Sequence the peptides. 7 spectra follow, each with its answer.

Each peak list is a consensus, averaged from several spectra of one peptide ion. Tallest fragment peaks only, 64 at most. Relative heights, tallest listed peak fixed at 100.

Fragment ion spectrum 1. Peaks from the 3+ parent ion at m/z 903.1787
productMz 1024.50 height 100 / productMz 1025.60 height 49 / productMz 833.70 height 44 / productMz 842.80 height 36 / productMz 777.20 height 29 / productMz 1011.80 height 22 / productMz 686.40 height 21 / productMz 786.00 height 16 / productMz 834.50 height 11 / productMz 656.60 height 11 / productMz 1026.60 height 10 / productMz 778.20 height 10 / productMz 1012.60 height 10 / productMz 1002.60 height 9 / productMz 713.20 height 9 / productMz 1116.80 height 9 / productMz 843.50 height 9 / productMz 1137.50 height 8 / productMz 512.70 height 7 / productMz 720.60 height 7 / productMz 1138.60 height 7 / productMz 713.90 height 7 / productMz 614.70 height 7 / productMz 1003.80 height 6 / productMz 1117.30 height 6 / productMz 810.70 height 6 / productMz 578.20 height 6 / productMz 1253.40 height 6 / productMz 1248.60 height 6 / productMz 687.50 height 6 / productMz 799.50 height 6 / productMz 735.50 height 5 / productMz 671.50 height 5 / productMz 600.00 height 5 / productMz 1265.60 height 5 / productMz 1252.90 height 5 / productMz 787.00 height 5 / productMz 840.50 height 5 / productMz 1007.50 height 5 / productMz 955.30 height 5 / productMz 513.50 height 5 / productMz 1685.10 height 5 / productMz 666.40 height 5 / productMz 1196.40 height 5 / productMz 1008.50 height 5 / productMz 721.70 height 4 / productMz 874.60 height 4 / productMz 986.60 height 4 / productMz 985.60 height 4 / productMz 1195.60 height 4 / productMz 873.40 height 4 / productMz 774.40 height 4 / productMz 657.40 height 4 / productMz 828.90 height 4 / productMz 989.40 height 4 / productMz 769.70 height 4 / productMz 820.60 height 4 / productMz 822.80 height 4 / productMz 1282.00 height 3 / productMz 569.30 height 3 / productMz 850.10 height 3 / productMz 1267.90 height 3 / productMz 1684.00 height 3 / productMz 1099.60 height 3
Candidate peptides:
  ETLPPHM(ox)VPVVLLQLPQLPLSANGK, probability 0.90
Modifications: oxidation on M7
Bond coverage: 8 of 24
Species: Escherichia coli
Assignments: 512.70 y10(2+); 569.30 y11(2+); 656.60 b12-H2O(2+); 686.40 y7; 687.50 y7 M+1; 713.20 b13-H2O(2+) or b13-NH3(2+); 777.20 b14-H2O(2+) or b14-NH3(2+); 786.00 b14(2+); 799.50 y8; 833.70 b15-H2O(2+); 842.80 b15(2+); 1002.60 b18-H2O(2+); 1007.50 y10-NH3; 1011.80 b18(2+); 1024.50 y10; 1025.60 y10 M+1; 1116.80 b20(2+); 1137.50 y11; 1138.60 y11 M+1; 1195.60 b22(2+); 1252.90 b23(2+); 1265.60 y12; 1684.00 b15

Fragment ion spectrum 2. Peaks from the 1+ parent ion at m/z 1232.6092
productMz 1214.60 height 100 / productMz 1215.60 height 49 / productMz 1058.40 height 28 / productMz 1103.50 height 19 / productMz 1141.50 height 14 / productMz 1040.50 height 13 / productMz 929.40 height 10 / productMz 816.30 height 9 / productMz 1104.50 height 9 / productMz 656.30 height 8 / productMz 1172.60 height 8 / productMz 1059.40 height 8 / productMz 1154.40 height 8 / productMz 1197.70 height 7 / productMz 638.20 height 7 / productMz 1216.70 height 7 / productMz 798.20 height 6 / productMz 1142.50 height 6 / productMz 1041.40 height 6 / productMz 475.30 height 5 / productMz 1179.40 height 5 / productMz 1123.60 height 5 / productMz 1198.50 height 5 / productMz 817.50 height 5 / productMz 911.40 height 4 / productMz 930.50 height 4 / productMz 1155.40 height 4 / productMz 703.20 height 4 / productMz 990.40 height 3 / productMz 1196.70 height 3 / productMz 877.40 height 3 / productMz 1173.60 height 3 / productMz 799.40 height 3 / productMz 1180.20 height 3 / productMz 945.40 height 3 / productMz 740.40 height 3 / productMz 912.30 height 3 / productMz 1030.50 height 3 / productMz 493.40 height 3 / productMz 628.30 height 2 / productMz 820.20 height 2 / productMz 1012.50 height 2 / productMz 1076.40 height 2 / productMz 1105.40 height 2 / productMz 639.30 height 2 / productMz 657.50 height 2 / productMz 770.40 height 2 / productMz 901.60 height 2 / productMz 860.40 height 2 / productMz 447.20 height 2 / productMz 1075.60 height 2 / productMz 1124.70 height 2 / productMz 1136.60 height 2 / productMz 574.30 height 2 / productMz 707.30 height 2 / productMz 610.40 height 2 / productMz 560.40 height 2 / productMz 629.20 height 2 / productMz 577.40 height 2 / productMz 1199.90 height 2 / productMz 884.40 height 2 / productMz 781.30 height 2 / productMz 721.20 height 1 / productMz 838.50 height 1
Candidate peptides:
  ELLHYC(cam)LER, probability 0.99
Modifications: carbamidomethylation on C6
Bond coverage: 6 of 8
Species: Escherichia coli
Assignments: 656.30 b5; 816.30 b6; 911.40 b7-H2O; 912.30 b7-H2O M+1; 929.40 b7; 930.50 b7 M+1; 990.40 y7; 1040.50 b8-H2O; 1041.40 b8-H2O M+1; 1058.40 b8; 1059.40 b8 M+1; 1103.50 y8; 1104.50 y8 M+1; 1214.60 p-H2O

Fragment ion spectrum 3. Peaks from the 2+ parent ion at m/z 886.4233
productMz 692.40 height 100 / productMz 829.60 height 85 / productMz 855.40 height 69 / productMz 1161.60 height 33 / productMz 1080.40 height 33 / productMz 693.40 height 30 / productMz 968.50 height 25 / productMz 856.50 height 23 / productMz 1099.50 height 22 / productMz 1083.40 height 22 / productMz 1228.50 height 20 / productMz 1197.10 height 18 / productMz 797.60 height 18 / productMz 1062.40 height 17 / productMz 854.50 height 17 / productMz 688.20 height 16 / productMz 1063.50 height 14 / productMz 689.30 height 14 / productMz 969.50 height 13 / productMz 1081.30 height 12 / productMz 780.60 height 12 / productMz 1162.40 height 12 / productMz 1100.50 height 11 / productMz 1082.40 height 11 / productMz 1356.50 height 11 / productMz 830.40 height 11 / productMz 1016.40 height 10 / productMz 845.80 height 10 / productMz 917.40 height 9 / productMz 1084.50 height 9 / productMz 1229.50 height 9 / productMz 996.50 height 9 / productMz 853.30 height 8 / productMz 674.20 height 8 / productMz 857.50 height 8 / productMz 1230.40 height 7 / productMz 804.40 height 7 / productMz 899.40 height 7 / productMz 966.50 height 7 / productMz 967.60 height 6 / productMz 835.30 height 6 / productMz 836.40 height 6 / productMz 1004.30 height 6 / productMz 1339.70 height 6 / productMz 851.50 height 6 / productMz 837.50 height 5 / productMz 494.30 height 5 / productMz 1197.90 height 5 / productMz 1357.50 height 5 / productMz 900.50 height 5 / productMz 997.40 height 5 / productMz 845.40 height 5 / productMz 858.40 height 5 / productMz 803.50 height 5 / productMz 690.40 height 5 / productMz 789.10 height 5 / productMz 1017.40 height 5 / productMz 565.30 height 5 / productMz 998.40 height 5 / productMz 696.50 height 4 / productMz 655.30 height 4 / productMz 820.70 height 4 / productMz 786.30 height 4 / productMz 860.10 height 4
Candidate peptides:
  GGPGM(ox)QEMLYPTSFLK, probability 0.99
Modifications: oxidation on M5
Bond coverage: 8 of 15
Species: Escherichia coli
Assignments: 494.30 y4; 655.30 b7-H2O; 692.40 y6; 693.40 y6 M+1; 786.30 b8-H2O; 829.60 y14(2+); 855.40 y7; 856.50 y7 M+1; 899.40 b9-H2O; 900.50 b9-H2O M+1; 917.40 b9; 968.50 y8; 969.50 y8 M+1; 1062.40 b10-H2O; 1063.50 b10-H2O M+1; 1080.40 b10; 1081.30 b10 M+1; 1099.50 y9; 1100.50 y9 M+1; 1228.50 y10; 1229.50 y10 M+1; 1339.70 y11-NH3; 1356.50 y11; 1357.50 y11 M+1

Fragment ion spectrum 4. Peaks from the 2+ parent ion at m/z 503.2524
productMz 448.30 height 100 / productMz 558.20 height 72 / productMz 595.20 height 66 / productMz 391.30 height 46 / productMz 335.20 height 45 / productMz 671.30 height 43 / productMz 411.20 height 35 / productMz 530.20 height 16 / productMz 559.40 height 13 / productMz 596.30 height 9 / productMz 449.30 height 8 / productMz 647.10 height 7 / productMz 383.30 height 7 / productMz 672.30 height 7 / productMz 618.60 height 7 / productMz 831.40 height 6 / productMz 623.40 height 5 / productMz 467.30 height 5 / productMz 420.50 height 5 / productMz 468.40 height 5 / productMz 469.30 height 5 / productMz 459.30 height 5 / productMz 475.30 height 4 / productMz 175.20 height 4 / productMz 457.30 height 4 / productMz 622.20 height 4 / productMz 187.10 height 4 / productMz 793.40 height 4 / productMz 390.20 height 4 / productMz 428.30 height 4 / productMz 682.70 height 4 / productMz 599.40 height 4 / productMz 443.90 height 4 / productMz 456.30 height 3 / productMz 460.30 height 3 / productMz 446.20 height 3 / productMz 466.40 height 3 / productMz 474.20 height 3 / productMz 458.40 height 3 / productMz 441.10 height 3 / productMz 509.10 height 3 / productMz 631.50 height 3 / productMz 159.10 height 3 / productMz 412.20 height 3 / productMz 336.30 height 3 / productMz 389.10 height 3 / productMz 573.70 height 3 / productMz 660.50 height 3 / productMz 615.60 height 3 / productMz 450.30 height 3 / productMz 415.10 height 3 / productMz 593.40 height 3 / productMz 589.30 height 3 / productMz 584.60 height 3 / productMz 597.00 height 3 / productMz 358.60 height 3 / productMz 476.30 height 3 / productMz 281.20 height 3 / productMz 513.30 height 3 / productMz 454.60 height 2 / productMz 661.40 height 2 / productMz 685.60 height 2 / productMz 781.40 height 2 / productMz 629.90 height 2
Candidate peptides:
  E(pyro)IWFLC(cam)R, probability 0.95
Modifications: cyclisation to pyroglutamate on E1 and carbamidomethylation on C6
Bond coverage: 5 of 6
Species: Escherichia coli
Assignments: 159.10 immonium W; 175.20 y1; 335.20 y2; 383.30 a3; 391.30 y5(2+); 411.20 b3; 412.20 b3 M+1; 448.30 y3; 449.30 y3 M+1; 530.20 a4; 558.20 b4; 595.20 y4; 596.30 y4 M+1; 671.30 b5; 672.30 b5 M+1; 781.40 y5; 831.40 b6

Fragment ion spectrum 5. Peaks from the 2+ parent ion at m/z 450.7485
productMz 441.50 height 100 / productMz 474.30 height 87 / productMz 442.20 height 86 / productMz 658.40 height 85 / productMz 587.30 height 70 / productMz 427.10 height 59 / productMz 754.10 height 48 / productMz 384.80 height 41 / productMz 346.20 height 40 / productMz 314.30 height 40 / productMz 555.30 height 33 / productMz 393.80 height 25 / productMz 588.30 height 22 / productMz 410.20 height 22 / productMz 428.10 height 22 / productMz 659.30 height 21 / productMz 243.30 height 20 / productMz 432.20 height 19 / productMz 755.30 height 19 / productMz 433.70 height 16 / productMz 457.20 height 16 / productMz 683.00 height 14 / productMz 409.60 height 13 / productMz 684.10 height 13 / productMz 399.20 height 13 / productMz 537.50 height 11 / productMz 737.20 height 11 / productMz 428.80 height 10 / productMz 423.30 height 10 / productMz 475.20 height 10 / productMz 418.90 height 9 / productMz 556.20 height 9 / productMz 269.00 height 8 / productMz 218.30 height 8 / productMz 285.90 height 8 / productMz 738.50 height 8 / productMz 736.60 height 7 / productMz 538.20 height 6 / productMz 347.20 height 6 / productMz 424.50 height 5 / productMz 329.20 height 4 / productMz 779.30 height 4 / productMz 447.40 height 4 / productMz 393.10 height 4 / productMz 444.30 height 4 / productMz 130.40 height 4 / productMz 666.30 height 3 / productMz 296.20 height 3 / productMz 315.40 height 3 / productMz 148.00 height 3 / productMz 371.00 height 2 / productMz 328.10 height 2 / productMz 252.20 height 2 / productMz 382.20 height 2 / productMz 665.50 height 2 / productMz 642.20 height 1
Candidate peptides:
  GGQALQQAK, probability 0.99
Modifications: none
Bond coverage: 6 of 8
Species: Escherichia coli
Assignments: 218.30 y2; 243.30 b3; 296.20 b4-H2O; 314.30 b4; 328.10 y3-H2O; 329.20 y3-NH3; 346.20 y3; 393.80 y7(2+); 399.20 a5; 410.20 b5-NH3; 427.10 b5; 428.10 b5 M+1; 441.50 p-H2O(2+); 457.20 y4-NH3; 474.30 y4; 475.20 y4 M+1; 538.20 b6-NH3; 555.30 b6; 556.20 b6 M+1; 587.30 y5; 588.30 y5 M+1; 658.40 y6; 659.30 y6 M+1; 666.30 b7-NH3

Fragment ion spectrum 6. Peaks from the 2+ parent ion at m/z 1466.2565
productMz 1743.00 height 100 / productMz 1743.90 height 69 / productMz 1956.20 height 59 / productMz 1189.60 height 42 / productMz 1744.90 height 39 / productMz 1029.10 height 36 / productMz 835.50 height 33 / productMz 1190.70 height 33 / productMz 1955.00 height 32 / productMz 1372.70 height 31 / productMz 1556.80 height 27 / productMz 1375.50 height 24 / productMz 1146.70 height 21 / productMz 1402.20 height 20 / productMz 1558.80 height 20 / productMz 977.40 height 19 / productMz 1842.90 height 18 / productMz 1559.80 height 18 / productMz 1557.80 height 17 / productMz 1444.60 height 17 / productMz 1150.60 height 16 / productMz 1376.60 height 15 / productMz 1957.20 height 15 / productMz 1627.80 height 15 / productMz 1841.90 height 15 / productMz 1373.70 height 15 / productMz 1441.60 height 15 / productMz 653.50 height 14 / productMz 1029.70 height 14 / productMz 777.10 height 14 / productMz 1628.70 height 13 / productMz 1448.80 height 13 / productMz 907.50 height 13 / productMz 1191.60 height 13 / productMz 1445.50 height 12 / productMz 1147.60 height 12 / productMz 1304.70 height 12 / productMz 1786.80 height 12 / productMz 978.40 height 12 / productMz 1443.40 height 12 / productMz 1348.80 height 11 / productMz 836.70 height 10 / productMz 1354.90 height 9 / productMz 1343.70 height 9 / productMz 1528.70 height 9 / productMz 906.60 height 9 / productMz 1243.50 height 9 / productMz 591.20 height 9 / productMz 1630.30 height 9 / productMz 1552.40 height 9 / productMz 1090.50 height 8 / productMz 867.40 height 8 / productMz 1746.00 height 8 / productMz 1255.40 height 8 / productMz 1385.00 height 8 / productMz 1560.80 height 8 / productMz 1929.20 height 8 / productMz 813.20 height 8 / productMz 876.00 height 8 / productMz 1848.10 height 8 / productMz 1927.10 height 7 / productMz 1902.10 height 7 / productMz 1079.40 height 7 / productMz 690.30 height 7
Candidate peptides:
  AGYSLVVADRNPEAIADVIAAGAETASTAK, probability 0.99
Modifications: none
Bond coverage: 11 of 29
Species: Escherichia coli
Assignments: 591.20 b6; 835.50 y9; 977.40 y11; 978.40 y11 M+1; 1090.50 y12; 1146.70 b11; 1147.60 b11 M+1; 1189.60 y13; 1190.70 y13 M+1; 1243.50 b12; 1304.70 y14; 1372.70 b13; 1373.70 b13 M+1; 1402.20 y28(2+); 1556.80 b15; 1557.80 b15 M+1; 1559.80 y17; 1560.80 y17 M+1; 1627.80 b16; 1628.70 b16 M+1; 1743.00 b17; 1743.90 b17 M+1; 1841.90 b18; 1842.90 b18 M+1; 1927.10 a19; 1955.00 b19

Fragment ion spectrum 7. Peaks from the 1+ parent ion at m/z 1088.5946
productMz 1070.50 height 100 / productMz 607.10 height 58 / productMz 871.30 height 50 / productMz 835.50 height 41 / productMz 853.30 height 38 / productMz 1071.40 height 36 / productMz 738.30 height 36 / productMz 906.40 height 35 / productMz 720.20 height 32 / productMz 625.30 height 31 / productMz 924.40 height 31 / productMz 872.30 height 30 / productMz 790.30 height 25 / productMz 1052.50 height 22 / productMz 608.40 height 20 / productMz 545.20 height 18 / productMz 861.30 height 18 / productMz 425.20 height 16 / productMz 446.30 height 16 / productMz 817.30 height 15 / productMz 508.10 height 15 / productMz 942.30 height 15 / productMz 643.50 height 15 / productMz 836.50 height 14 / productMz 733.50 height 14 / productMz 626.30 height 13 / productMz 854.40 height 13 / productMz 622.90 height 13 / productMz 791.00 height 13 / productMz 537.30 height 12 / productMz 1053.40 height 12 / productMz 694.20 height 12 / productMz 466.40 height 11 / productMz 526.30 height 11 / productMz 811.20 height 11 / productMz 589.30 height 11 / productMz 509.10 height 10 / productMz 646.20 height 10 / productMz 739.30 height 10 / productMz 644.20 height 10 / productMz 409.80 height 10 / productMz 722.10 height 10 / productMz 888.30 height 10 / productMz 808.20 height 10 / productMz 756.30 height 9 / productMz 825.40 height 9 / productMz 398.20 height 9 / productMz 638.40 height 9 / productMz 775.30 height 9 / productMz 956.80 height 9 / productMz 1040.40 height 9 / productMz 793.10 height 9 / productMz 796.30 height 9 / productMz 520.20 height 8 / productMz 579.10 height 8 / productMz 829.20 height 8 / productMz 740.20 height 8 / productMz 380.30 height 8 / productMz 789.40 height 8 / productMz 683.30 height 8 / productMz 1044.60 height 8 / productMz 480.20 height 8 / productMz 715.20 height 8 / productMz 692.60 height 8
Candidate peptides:
  GGLAGSTVLDAK, probability 0.99
Modifications: none
Bond coverage: 7 of 11
Species: Escherichia coli
Assignments: 425.20 b6-H2O; 545.20 y5; 625.30 b8-H2O; 626.30 b8-H2O M+1; 646.20 y6; 738.30 b9-H2O; 739.30 b9-H2O M+1; 756.30 b9; 790.30 y8; 853.30 b10-H2O; 854.40 b10-H2O M+1; 861.30 y9; 871.30 b10; 872.30 b10 M+1; 924.40 b11-H2O; 942.30 b11; 1070.50 p-H2O

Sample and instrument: Taxonomy: Escherichia coli. Fragmentation = CID. Fragment masses are of low resolution, good to about 0.5 m/z.